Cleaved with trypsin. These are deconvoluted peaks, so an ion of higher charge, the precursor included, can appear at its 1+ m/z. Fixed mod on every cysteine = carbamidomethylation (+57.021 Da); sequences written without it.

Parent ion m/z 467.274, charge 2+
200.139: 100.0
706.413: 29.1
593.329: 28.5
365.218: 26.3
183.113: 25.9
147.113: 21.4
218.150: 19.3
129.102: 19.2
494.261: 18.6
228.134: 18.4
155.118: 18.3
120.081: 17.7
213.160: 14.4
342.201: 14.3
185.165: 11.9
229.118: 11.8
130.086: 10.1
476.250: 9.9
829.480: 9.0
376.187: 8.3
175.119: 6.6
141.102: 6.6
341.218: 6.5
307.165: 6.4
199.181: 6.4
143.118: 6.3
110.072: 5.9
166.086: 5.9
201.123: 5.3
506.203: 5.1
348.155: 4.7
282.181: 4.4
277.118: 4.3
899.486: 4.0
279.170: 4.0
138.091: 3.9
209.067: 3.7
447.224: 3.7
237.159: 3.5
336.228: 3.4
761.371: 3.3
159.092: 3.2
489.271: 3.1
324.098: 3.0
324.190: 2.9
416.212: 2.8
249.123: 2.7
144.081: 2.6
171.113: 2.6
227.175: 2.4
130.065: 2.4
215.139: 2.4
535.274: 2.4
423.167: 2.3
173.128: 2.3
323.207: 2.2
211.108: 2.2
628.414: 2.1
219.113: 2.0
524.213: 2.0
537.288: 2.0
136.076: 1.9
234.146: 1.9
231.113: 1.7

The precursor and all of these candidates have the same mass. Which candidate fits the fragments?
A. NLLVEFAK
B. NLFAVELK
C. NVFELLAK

The answer is NLLVEFAK, option A. b and y ions matched in the spectrum: 8 for A, 3 for B and 2 for C.

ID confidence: 99%
Interpreted peaks:
immonium F 120.081
y1-18 129.102
y1-17 130.086
y1 147.113
int(LV-28) 185.165
int(LL-28) 199.181
a2 200.139
y2-17 201.123
b2-17 211.108
int(LV) 213.160
y2 218.150
int(FA) 219.113
int(LL) 227.175
b2 228.134
int(VE) 229.118
int(EF-28) 249.123
int(EF) 277.118
b3-18 323.207
b3-17 324.190
b3 341.218
int(LVE) 342.201
int(EFA) 348.155
y3 365.218
int(VEF) 376.187
int(VEFA) 447.224
y4-18 476.250
int(LVEF) 489.271
y4 494.261
y5 593.329
y6 706.413